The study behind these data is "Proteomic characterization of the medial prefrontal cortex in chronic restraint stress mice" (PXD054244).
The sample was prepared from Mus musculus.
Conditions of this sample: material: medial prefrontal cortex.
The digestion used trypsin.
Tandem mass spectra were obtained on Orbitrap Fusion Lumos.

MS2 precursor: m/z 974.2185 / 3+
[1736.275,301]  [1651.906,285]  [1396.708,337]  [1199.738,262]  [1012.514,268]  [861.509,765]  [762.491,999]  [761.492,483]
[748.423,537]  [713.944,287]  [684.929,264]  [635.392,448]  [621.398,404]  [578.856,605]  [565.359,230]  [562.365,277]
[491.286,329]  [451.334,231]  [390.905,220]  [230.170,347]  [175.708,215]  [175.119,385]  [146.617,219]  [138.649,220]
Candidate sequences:
1. [+304.2071]-K[+304.2071]FANSLVGVQQQLQAFNTYR - 0.90
Calculated mass: 2919.6216 Da | Precursor error: +4.1 ppm | Explained intensity: 26% | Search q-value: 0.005 | Protein: Spectrin beta chain, non-erythrocytic 1 (Sptbn1, Q62261) | Residues: 329-348 | Species: Mus musculus
Assigned peaks: y1 at 175.119 | b5^2 at 578.856 | b6^2 at 635.392 | b7^2 at 684.929 | y8 at 1012.514 | y11 at 1396.708